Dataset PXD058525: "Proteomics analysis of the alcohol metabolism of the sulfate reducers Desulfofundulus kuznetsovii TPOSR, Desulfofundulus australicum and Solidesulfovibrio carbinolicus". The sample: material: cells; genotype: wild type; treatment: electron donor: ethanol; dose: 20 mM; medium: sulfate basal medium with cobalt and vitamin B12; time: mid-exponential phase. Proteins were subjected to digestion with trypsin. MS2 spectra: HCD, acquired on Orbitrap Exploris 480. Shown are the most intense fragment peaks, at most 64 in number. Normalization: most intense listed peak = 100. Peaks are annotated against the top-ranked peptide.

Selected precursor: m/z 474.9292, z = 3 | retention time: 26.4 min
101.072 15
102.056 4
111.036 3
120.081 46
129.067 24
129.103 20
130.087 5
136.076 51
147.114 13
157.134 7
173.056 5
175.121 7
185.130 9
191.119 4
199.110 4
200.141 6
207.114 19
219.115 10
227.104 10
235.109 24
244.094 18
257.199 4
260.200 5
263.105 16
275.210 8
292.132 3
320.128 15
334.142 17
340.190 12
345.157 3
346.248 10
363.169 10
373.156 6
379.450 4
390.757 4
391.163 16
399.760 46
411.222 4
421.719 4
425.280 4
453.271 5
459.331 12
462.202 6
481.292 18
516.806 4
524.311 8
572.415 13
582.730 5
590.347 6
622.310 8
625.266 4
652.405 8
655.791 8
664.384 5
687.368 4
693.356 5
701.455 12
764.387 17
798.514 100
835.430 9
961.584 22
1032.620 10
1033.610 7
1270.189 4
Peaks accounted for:
a2: 101.072
E immonium: 102.056
F immonium: 120.081
b2: 129.067
y1-H2O: 129.103
y1-NH3: 130.087
Y immonium: 136.076
y1: 147.114
internal-LA-CO: 157.134
internal-GD: 173.056
internal-LA: 185.130
internal-FA-CO: 191.119
internal-PE-CO: 199.110
internal-AK: 200.141
internal-AY-CO: 207.114
internal-FA: 219.115
internal-PE: 227.104
internal-AY: 235.109
b3: 244.094
y2-H2O: 257.199
internal-DF: 263.105
y2: 275.210
internal-GDF: 320.128
internal-DFA: 334.142
internal-PEL: 340.190
y3: 346.248
a4: 363.169
b4-H2O: 373.156
y7-H2O(2+): 390.757
b4: 391.163
y7(2+): 399.760
internal-PELL: 453.271
y4: 459.331
b5: 462.202
y8(2+): 481.292
y9(2+): 516.806
internal-PELLA: 524.311
y5: 572.415
y10(2+): 590.347
b6: 625.266
internal-PELLAK: 652.405
y6: 701.455
y7: 798.514
y8: 961.584
y9: 1032.620
Proposed sequence: AGDFAYPELLAKK
Est. probability: 99%
Modified residues: none | Error: +7.2 ppm | Share of listed intensity explained: 87% | Bonds covered: 11 of 12 | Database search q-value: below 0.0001 | Neutral mass: 1421.766 Da